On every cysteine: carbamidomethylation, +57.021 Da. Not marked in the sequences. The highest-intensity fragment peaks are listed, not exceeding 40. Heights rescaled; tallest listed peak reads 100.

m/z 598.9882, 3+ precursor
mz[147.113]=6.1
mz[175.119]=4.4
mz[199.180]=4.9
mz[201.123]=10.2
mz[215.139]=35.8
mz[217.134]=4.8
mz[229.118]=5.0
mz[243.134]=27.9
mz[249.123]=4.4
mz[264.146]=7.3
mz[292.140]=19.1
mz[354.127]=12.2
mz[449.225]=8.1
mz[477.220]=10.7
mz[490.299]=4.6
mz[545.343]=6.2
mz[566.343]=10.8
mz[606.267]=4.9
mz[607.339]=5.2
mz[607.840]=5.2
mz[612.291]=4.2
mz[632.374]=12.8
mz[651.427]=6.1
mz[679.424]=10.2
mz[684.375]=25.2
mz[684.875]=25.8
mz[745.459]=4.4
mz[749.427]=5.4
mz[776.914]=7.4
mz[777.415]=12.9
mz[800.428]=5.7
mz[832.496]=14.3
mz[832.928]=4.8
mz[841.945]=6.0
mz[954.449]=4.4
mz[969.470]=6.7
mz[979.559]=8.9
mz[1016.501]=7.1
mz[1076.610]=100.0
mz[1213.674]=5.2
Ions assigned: 175.119 y1 +R; 545.343 y5; 632.374 y6 +S; 745.459 y7 +I; 832.496 y8 +S; 979.559 y9 +F; 1076.610 y10 +P; 1213.674 y11 +H; 607.339 y11++; 684.375 y13++ +PG; 776.914 y15++ +AN; 243.134 b2 +IE; 832.928 y16-NH3++; 215.139 a2; 201.123 int. SI; 292.140 int. PGH; 607.840 y11++ M+1; 684.875 y13++ M+1; 777.415 y15++ M+1
Ranked matches:
  IEANPGHPFSISGLSIR | confident, 99%
Elemental formula: C80H127N23O24 | Calculated mass: 1793.9424 Da | Explained intensity: 71% | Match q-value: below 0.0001 | From protein: Molybdopterin oxidoreductase (B9G79_10835, A0A1Z3N9A3) | Location: 133-149 | Protein's organism: Bdellovibrio bacteriovorus

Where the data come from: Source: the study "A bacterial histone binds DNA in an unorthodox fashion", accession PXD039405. Sample details: organism: Bdellovibrio bacteriovorus; material: cells; extract: whole cell extract; method: Q Exactive, HCD, 120 min gradient. The digestion used trypsin. Method used for fragmentation: HCD.